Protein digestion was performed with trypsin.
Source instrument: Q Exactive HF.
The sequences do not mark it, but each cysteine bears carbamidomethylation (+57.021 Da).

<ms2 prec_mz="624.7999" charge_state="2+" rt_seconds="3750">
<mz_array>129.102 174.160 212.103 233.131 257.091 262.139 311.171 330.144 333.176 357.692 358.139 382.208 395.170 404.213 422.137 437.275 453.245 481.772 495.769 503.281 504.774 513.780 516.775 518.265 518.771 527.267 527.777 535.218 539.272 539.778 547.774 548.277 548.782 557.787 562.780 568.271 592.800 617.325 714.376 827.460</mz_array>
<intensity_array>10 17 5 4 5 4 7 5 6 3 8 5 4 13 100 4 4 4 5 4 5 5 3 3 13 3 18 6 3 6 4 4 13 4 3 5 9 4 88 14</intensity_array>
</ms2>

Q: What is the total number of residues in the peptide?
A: 11 residues in total.

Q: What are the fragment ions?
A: 129.102 = y(1)-18, 212.103 = internal PN, 257.091 = b(2)-18, 262.139 = y(2), 311.171 = internal PNV, 333.176 = y(3), 357.692 = y(7)^2+, 358.139 = b(3)-64, 382.208 = internal PNVA, 404.213 = y(4), 422.137 = b(3), 453.245 = internal PNVAA, 503.281 = y(5), 535.218 = b(4), 568.271 = b(5)-64, 592.800 = precursor-64^2+, 617.325 = y(6), 714.376 = y(7), 827.460 = y(8)

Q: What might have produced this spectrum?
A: (pyro)-QYM(ox)LPNVAADK (confidence 99%)

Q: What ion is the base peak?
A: The ion observed at m/z 422.137 is b(3). It represents the first 3 residues (QYM), charge 1+.

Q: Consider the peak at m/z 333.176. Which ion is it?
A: m/z 333.176 = y(3); the last 3 residues (ADK), charge 1+.